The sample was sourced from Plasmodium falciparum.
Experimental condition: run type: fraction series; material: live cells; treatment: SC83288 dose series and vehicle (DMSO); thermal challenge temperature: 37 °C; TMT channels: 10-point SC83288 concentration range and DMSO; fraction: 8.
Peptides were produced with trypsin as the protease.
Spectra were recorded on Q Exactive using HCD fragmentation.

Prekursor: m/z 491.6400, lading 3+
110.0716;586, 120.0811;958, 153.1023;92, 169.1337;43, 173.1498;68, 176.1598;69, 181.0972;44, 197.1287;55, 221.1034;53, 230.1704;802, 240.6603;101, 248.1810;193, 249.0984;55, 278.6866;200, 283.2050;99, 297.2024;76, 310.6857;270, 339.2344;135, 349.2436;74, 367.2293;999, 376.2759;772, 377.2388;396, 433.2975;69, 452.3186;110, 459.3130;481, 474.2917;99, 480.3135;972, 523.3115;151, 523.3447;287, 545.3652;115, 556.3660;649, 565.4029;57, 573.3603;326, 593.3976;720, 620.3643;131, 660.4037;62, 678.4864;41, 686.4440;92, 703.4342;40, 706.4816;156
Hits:
1. [+229.1629]-HILLFPM[+15.9949]K[+229.1629] | 99%
PTMs: a TMT 6/10/11-plex tag on the N-terminus, oxidation on M7 and a TMT 6/10/11-plex tag on K8
Elemental formula: C65[13C]8H119N13[15N]2O14S
Calculated mass: 1471.8991 Da
Mass error: -0.6 ppm
Intensity explained: 79%
Bonds covered: 7 of 7
Source protein: Protein disulfide isomerase (PF3D7_0919400, Q8I2V9)
Stretches of unproven order: none
Explained peaks: 110.0716 is immonium H, 120.0811 is immonium F, 230.1704 is cleaved tag, 240.6603 is b2++, 278.6866 is y3-CH4SO++, 297.2024 is b3++, 310.6857 is y3++, 339.2344 is a1, 367.2293 is b1, 376.2759 is y1, 452.3186 is a2, 459.3130 is y2-CH4SO, 480.3135 is b2, 523.3115 is y2, 556.3660 is y3-CH4SO, 565.4029 is a3, 593.3976 is b3, 620.3643 is y3, 678.4864 is a4, 703.4342 is y4-CH4SO, 706.4816 is b4